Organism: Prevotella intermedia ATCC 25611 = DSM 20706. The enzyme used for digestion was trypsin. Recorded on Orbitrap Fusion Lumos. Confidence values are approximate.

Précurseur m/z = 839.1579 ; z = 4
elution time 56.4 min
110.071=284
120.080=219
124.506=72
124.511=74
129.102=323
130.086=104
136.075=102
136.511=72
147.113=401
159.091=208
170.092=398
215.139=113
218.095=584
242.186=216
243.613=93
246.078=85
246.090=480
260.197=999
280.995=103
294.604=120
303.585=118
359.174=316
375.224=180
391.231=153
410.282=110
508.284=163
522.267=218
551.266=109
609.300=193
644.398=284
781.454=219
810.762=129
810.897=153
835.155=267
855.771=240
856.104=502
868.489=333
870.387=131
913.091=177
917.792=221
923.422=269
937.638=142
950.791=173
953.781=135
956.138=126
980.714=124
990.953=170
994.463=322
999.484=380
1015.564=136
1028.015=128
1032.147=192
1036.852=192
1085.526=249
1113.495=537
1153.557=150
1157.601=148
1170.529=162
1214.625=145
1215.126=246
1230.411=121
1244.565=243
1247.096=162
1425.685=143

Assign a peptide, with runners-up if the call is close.
NMLEDWHDAEQIREESLELFSHGLVDLK (prob. 99%)

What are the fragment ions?
y1 +K 147.113 | y2 +L 260.197 | y3 +D 375.224 | y6 +GLV 644.398 | y7 +H 781.454 | y7²⁺ 391.231 | y8 +S 868.489 | y9 +F 1015.564 | y9²⁺ 508.284 | y21²⁺ 1214.625 | y22³⁺ +H 855.771 | y23³⁺ +W 917.792 | y24³⁺ +D 956.138 | y26³⁺ +LE 1036.852 | b2 +NM 246.090 | b3 +L 359.174 | b18²⁺ 1113.495 | b26³⁺ 1032.147 | y1-H2O 129.102 | y1-NH3 130.086 | y2-H2O 242.186 | a2 218.095 | imm(H) 110.071 | imm(F) 120.080 | imm(W) 159.091 | y22³⁺ iso1 856.104 | y21²⁺ iso1 1215.126